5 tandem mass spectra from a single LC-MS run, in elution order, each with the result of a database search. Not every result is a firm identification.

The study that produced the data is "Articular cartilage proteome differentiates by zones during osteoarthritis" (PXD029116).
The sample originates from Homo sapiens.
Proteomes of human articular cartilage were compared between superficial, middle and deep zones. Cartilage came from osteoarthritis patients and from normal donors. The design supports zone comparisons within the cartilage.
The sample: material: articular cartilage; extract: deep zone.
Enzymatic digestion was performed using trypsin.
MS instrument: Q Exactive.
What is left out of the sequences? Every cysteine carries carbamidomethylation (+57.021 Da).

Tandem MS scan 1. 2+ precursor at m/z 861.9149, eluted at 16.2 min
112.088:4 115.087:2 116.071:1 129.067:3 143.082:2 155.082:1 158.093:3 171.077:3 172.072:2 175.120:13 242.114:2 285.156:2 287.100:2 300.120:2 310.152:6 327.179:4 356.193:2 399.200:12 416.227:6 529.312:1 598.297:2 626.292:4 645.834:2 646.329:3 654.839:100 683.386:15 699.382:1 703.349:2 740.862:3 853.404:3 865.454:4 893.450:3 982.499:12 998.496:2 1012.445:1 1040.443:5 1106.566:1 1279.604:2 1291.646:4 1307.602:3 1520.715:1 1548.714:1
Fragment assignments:
Imm-R-NH3: 112.09
b(2): 129.07
int P(+15.99)G-CO: 143.08
int PG: 155.08
y(1)-NH3: 158.09
int P(+15.99)G: 171.08
int NG: 172.07
y(1): 175.12
int P(+15.99)GA: 242.11
int NGD: 287.10
int P(+15.99)GE: 300.12
int P(+15.99)GR: 327.18
y(4)-NH3: 399.20
y(4): 416.23
y(5): 529.31
int P(+15.99)GRP(+15.99)GE: 626.29
y(13)-H2O++: 645.83
y(13)-NH3++: 646.33
y(13)++: 654.84
y(7): 683.39
y(14)-H2O++: 703.35
y(15)++: 740.86
precursor-NH3++: 853.40
y(10): 982.50
a(11): 1012.45
b(11): 1040.44
a(14): 1279.60
y(13)-NH3: 1291.65
b(14): 1307.60
a(17): 1520.72
b(17): 1548.71
Proposed peptides:
#1 GANGDP(+15.99)GRP(+15.99)GEPGLP(+15.99)GAR: 35%
#2 other: 65%

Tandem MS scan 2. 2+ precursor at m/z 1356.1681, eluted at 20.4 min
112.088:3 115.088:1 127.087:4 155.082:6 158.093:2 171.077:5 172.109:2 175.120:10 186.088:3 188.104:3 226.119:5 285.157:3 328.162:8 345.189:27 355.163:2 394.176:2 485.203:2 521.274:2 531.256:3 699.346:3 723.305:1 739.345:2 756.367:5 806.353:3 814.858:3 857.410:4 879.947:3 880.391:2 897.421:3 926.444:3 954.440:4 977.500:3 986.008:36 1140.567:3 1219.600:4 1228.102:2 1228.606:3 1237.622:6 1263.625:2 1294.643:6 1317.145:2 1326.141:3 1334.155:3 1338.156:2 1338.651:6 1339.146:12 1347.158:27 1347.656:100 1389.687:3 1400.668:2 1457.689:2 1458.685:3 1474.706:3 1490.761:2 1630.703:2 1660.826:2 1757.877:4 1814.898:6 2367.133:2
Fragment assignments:
Imm-R-NH3: 112.09
int PG-CO: 127.09
int PG: 155.08
a(2): 158.09
int P(+15.99)G: 171.08
y(1): 175.12
b(2): 186.09
int GAP: 226.12
y(3)-NH3: 328.16
y(3): 345.19
int PAGE: 355.16
b(5)-NH3: 394.18
int PGASGD: 485.20
int PP(+15.99)GPVG: 521.27
y(5): 531.26
y(7): 699.35
b(9)-H2O: 723.31
y(8)-NH3: 739.35
y(8): 756.37
y(9): 857.41
b(10)-NH3: 880.39
b(10): 897.42
a(11): 926.44
b(11): 954.44
y(21)-NH3++: 977.50
y(21)++: 986.01
y(12): 1140.57
y(13)-H2O: 1219.60
y(27)++: 1228.10
y(27)++ isotope: 1228.61
y(13): 1237.62
y(28)++: 1263.63
y(14): 1294.64
precursor-H2O++: 1347.16
precursor-NH3++: 1347.66
b(16)-NH3: 1400.67
b(17)-NH3: 1457.69
b(17)-NH3 isotope: 1458.69
b(17): 1474.71
y(16): 1490.76
y(18): 1660.83
y(19): 1757.88
y(20): 1814.90
b(27): 2367.13
Proposed peptides:
#1 QGAPGASGDRGPP(+15.99)GPVGPP(+15.99)GLTGPAGEP(+15.99)GR: 70%
#2 other: 30%

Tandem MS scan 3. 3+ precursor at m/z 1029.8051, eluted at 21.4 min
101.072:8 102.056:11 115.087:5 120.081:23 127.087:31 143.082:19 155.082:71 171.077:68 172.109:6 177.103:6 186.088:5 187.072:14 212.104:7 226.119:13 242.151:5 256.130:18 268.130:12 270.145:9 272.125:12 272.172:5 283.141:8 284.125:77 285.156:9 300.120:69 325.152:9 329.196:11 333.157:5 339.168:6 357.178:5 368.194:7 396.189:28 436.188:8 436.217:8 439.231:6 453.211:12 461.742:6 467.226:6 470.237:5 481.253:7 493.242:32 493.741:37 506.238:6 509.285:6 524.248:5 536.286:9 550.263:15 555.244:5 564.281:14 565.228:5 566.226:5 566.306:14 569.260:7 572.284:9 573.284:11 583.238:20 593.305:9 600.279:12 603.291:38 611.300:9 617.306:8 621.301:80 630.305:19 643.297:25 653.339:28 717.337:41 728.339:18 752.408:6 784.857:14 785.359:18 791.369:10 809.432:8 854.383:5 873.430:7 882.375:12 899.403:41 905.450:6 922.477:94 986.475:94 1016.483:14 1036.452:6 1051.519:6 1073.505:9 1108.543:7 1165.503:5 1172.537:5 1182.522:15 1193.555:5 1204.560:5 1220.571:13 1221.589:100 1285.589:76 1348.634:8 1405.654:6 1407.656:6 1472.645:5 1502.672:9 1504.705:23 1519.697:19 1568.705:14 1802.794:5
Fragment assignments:
Imm-Q: 101.07
Imm-E: 102.06
Imm-F: 120.08
a(2): 127.09
int P(+15.99)G-CO: 143.08
b(2): 155.08
int P(+15.99)G: 171.08
int QG: 186.09
int GE: 187.07
int NP: 212.10
int PQ: 226.12
b(3): 268.13
int P(+15.99)GV: 270.15
y(2): 272.17
int GPQ: 283.14
int PGE: 284.13
int GEP(+15.99): 300.12
b(4): 325.15
y(3): 329.20
int QGF: 333.16
int P(+15.99)GPA: 339.17
int P(+15.99)GVS: 357.18
int P(+15.99)GPQ: 396.19
int PP(+15.99)GPA: 436.22
int P(+15.99)GPQG: 453.21
y(10)-CH4SO++: 461.74
int P(+15.99)GPAGA: 467.23
b(6): 493.24
y(10)++: 493.74
y(5)-CH4SO: 509.29
b(7): 550.26
y(6)-CH4SO: 566.31
int P(+15.99)GEP(+15.99)GV: 569.26
y(5): 573.28
int PGEP(+15.99)GE: 583.24
a(8): 593.31
int P(+15.99)GPQGF: 600.28
b(8)-H2O: 603.29
y(13)-CH4SO++: 611.30
b(8): 621.30
y(6): 630.31
y(13)++: 643.30
y(7)-CH4SO: 653.34
y(7): 717.34
y(8)-CH4SO: 752.41
y(16)++: 784.86
y(16)++ isotope: 785.36
b(10): 791.37
y(9)-CH4SO: 809.43
y(9): 873.43
y(10)-CH4SO: 922.48
y(10): 986.48
b(12): 1016.48
y(11)-CH4SO: 1051.52
b(13): 1073.51
y(12)-CH4SO: 1108.54
y(12): 1172.54
b(14): 1220.57
y(13)-CH4SO: 1221.59
y(13): 1285.59
b(15): 1348.63
b(16): 1405.65
y(15)-CH4SO: 1407.66
b(17)-NH3: 1502.67
y(16)-CH4SO: 1504.71
b(17): 1519.70
y(16): 1568.71
Proposed peptides:
#1 GPP(+15.99)GPAGAP(+15.99)GPQGFQGNPGEP(+15.99)GEP(+15.99)GVSGPM(+15.99)GPR: 40%
#2 GPP(+15.99)GPAGAP(+15.99)GPQGFQGNPGEP(+15.99)GEP(+15.99)GVSGP(+15.99)MGPR: 30%
#3 other: 30%
The peaks do not settle the modification site.

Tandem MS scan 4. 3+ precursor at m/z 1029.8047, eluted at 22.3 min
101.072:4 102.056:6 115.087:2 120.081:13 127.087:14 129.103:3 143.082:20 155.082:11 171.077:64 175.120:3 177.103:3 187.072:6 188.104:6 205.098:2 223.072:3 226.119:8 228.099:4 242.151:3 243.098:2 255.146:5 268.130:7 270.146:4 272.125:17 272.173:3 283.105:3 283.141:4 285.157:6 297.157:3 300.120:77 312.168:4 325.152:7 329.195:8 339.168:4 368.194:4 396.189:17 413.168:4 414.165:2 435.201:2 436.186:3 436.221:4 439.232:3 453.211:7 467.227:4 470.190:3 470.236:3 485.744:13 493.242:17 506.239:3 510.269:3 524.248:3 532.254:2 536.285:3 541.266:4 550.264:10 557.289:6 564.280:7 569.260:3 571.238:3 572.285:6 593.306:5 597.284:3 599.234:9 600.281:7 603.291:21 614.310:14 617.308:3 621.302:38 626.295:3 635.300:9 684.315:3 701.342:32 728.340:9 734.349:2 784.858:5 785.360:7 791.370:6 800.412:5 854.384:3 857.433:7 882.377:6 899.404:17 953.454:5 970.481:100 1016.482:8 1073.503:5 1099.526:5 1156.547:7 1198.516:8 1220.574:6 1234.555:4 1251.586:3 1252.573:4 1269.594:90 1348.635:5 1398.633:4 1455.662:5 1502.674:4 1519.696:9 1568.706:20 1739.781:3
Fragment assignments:
Imm-Q: 101.07
Imm-E: 102.06
Imm-F: 120.08
a(2): 127.09
int P(+15.99)G-CO: 143.08
b(2): 155.08
int P(+15.99)G: 171.08
y(1): 175.12
int GF-CO: 177.10
int GE: 187.07
int GF: 205.10
int PQ: 226.12
int NP(+15.99): 228.10
int EP(+15.99): 243.10
y(2)-NH3: 255.15
b(3): 268.13
int P(+15.99)GV: 270.15
y(2): 272.17
int GPQ: 283.14
a(4): 297.16
int P(+15.99)GE: 300.12
y(3)-NH3: 312.17
b(4): 325.15
y(3): 329.20
int P(+15.99)GPA: 339.17
int P(+15.99)GPQ: 396.19
int P(+15.99)GEP(+15.99): 413.17
int NP(+15.99)GE: 414.17
int PP(+15.99)GPA: 436.22
int P(+15.99)GPQG: 453.21
int P(+15.99)GPAGA: 467.23
int P(+15.99)GEP(+15.99)G: 470.19
y(10)++: 485.74
b(6): 493.24
b(7)-H2O: 532.25
y(11)-H2O++: 541.27
b(7): 550.26
y(5): 557.29
int P(+15.99)GEP(+15.99)GV: 569.26
a(8): 593.31
y(6)-NH3: 597.28
int P(+15.99)GEP(+15.99)GE: 599.23
int P(+15.99)GPQGF: 600.28
b(8)-H2O: 603.29
y(6): 614.31
b(8): 621.30
y(13)-H2O++: 626.30
y(13)++: 635.30
y(7)-NH3: 684.32
y(7): 701.34
y(15)++: 728.34
b(9): 734.35
y(16)++: 784.86
y(16)++ isotope: 785.36
b(10): 791.37
y(8): 800.41
y(9): 857.43
y(10)-NH3: 953.45
y(10): 970.48
b(12): 1016.48
b(13): 1073.50
y(11): 1099.53
y(12): 1156.55
b(14): 1220.57
y(13)-H2O: 1251.59
y(13)-NH3: 1252.57
y(13): 1269.59
b(15): 1348.64
y(14): 1398.63
y(15): 1455.66
b(17)-NH3: 1502.67
b(17): 1519.70
y(16): 1568.71
y(18): 1739.78
Proposed peptides:
#1 GPP(+15.99)GPAGAP(+15.99)GPQGFQGNP(+15.99)GEP(+15.99)GEP(+15.99)GVSGPMGPR: 70%
#2 other: 30%

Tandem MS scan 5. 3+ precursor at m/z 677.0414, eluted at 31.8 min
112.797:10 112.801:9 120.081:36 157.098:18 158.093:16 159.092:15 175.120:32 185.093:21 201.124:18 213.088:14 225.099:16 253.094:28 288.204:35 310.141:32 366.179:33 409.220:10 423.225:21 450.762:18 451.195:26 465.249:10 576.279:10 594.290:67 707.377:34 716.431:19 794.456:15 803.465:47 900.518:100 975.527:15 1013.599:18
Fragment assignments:
int PS-CO: 157.10
y(1)-NH3: 158.09
y(1): 175.12
int PS: 185.09
int SL: 201.12
int PN(+0.98): 213.09
a(2): 225.10
b(2): 253.09
y(2): 288.20
int PPN(+0.98): 310.14
b(3): 366.18
int IPPN(+0.98): 423.23
y(8)++: 450.76
b(4): 465.25
b(5)-H2O: 576.28
b(5): 594.29
b(6): 707.38
y(6): 716.43
y(7): 803.47
y(8): 900.52
y(9): 1013.60
Proposed peptides:
#1 N(+0.98)HLVEIPPN(+0.98)LPSSLVELR: 95%
PTMs: deamidation on N1 and deamidation on N9; Calculated mass: 2028.0892 Da; Precursor mass error: +6.5 ppm